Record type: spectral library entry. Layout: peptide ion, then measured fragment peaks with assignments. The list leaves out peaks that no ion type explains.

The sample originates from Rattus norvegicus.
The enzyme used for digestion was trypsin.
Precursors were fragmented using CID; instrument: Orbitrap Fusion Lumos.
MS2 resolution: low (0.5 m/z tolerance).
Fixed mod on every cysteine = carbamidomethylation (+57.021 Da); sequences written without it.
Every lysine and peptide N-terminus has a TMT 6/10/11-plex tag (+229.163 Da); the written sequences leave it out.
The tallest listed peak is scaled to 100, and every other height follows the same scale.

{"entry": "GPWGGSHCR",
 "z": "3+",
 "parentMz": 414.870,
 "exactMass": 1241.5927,
 "MZ": [236.8,280.2,287.2,308.7,314.1,335.1,337.3,409.0,472.2,559.2,570.3,616.3,627.4,673.2,684.3],
 "ab": [22,11,8,27,7,18,29,100,25,12,18,14,15,21,12],
 "label": ["y3++","y4++","b1","y5++","b4++","y2","y6++","precursor-H2O+++","y3","y4","b3","y5","b4","y6","b5"]}
Assignment confidence: 99%

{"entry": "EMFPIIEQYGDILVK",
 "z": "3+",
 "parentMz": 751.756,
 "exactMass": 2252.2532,
 "MZ": [376.3,475.3,476.3,588.4,589.5,637.4,691.1,701.5,777.1,833.4,847.5,873.5,890.2,939.7,960.6,961.7,1089.6],
 "ab": [39,49,9,33,6,6,17,7,33,44,5,6,100,80,12,5,5],
 "label": ["y1","y2","y2 M+1","y3","y3 M+1","b3","b9++","y4","b11++","b12++","b5","y6","b13++","b14++","b6","b6 M+1","b7"]}
Assignment confidence: 99%